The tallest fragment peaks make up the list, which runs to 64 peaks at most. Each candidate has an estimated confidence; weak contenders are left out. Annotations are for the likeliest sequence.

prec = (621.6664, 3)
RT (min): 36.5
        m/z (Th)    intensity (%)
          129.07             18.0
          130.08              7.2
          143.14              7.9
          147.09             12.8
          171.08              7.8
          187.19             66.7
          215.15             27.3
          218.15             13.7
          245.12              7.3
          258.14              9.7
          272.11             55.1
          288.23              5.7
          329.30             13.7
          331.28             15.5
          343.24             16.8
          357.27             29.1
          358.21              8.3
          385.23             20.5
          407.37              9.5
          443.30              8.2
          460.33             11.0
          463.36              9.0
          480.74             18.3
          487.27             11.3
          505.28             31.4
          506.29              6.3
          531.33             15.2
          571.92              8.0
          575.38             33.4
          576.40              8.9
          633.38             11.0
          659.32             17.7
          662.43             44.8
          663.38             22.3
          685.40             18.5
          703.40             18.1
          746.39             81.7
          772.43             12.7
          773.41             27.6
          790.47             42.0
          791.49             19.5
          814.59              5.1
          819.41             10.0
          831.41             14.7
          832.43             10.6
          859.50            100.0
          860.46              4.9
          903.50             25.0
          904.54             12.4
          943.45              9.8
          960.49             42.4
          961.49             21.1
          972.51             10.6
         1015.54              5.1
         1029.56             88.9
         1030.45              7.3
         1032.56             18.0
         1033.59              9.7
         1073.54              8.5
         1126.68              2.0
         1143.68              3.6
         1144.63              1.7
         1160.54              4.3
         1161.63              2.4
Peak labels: 129.07 is y1-H2O; 147.09 is y1; 218.15 is y2; 288.23 is y5++; 331.28 is y3; 407.37 is b8-H2O++; 443.30 is y8-H2O++; 460.33 is y4-H2O; 480.74 is b9++; 487.27 is b5-H2O; 505.28 is b5; 506.29 is b5 isotope; 571.92 is y10-H2O++; 575.38 is y5; 576.40 is y5 isotope; 662.43 is y6; 663.38 is y6 isotope; 685.40 is b7-H2O; 703.40 is b7; 772.43 is y7-H2O; 773.41 is y7-NH3; 790.47 is y7; 791.49 is y7 isotope; 814.59 is b15-H2O++; 831.41 is b8; 903.50 is y8; 904.54 is y8 isotope; 943.45 is b9-NH3; 960.49 is b9; 961.49 is b9 isotope; 1015.54 is y9-NH3; 1032.56 is y9; 1033.59 is y9 isotope; 1073.54 is b10; 1143.68 is y10-NH3; 1144.63 is y10-NH3 isotope; 1160.54 is y10; 1161.63 is y10 isotope
Peptide: KTTSSPTQELQSPFLAK
Estimated confidence: firm, 99%
Formula: C82H135N21O28
Calculated monoisotopic mass: 1861.9785 Da
Mass error: -0.6 ppm
Backbone bonds with an ion: 10 of 16
Neutral mass: 1861.977 Da
Order taken from the database: K1-S5, P6-T7, P13-F14

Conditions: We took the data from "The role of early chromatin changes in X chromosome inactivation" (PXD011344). Organism: Mus musculus. Sample conditions: strain: TX1072 female embryonic stem cell line or derived clone; material: embryonic stem cell nuclear extract; extract: anti-FLAG immunoprecipitation, on-bead digest. The protease used was trypsin. Measured on Orbitrap Fusion (HCD). Expect fragment mass errors of up to 0.5 m/z.